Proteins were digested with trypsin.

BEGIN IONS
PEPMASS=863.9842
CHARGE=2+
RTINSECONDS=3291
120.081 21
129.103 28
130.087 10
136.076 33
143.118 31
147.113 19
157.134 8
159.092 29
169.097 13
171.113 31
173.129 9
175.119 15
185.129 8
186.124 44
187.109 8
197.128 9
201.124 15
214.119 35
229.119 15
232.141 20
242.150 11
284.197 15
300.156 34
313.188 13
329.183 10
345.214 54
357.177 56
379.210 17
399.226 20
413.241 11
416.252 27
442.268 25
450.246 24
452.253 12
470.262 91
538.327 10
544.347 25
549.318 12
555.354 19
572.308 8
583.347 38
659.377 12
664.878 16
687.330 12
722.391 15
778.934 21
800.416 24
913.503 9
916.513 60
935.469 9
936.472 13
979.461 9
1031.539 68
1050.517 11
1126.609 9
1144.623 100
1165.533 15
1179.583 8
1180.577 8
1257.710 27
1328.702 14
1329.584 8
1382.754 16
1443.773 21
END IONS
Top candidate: unknown
Precursor neutral mass: 1725.954 Da